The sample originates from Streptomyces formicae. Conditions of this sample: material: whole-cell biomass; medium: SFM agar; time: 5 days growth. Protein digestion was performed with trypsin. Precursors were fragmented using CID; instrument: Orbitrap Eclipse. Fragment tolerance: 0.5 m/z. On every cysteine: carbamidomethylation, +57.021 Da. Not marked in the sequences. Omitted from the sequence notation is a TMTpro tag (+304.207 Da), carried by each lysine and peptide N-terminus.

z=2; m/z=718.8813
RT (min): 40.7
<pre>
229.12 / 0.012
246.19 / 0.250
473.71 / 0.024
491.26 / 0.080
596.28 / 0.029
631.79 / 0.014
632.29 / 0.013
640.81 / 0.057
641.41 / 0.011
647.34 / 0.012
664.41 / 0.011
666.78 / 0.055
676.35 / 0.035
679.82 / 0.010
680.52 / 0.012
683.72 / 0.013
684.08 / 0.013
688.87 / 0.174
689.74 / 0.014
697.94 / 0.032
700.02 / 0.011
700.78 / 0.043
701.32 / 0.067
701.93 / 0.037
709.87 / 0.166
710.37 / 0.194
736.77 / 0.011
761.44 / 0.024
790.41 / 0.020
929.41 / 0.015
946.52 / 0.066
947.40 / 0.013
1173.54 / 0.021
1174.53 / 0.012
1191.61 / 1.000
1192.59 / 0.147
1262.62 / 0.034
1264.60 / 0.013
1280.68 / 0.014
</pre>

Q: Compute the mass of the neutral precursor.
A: The m/z less the proton mass (1.00728), all multiplied by 2, is 1435.748 Da.

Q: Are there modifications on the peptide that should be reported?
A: The answer is no.

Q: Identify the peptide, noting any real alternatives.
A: ADRNPAFDAR
Probability correct: 0.99

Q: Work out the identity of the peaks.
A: 246.19 y2+; 676.35 y6+; 946.52 y8+; 473.71 y8++; 647.34 b3+; 761.44 b4+; 1191.61 b8+; 596.28 b8++; 1262.62 b9+; 1173.54 b8-H2O+; 709.87 precursor-H2O++; 947.40 y8+ isotope; 1192.59 b8+ isotope

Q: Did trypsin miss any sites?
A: 1, namely after R3.

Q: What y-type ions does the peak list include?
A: y2, y6 and y8.

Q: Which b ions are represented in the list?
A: b3, b4, b8 and b9.

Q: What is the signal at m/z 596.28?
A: The ion b8++ gives the peak at m/z 596.28; it corresponds to the first 8 residues (ADRNPAFD), charge 2+.